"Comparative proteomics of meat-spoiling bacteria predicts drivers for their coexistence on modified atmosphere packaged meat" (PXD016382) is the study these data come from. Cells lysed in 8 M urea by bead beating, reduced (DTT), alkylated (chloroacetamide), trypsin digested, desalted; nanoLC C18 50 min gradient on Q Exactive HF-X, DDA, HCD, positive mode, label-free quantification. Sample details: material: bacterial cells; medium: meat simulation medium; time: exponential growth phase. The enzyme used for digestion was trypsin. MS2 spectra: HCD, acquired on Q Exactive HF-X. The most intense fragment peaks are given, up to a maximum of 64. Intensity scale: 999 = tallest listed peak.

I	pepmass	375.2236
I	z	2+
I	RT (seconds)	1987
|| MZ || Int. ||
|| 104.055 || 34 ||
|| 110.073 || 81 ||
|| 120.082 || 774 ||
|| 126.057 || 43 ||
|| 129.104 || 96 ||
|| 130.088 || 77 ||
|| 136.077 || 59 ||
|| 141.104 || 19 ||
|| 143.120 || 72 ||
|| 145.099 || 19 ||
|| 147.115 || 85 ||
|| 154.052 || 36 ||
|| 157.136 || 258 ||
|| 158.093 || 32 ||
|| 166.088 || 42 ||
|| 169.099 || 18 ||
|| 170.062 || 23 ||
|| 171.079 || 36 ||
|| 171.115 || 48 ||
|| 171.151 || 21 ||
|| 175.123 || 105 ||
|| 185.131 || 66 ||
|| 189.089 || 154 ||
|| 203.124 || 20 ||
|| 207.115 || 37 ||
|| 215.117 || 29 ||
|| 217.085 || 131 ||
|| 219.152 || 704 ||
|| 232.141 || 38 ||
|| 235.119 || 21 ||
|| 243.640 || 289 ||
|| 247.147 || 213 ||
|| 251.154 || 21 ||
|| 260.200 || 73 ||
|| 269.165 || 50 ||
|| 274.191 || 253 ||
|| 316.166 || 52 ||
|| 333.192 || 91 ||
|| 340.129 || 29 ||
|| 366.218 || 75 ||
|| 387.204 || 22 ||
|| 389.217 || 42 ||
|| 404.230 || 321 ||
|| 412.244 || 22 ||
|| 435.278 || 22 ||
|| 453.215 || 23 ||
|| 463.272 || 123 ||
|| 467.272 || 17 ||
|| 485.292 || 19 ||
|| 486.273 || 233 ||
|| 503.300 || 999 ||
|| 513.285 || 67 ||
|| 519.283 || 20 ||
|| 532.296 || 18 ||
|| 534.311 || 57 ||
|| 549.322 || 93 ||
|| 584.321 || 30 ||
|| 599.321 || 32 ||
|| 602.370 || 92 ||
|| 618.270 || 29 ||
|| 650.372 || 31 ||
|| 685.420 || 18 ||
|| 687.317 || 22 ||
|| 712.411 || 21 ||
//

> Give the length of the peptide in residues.
Residues: 7.

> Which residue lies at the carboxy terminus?
That is arginine (R).

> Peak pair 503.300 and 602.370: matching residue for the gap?
The distance between the peaks is 99.070, which fits the residue mass of valine (V), 99.068.

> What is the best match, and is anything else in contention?
#1 FVVATGR	0.99

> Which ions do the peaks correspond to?
  120.082 imm(F)
  143.120 internal VA-CO
  158.093 y1-NH3
  171.115 internal VA
  175.123 y1
  215.117 y2-NH3
  219.152 a2
  232.141 y2
  243.640 y5-NH3++
  247.147 b2
  316.166 y3-NH3
  333.192 y3
  366.218 parent-H2O++
  387.204 y4-NH3
  404.230 y4
  485.292 y5-H2O
  486.273 y5-NH3
  503.300 y5
  602.370 y6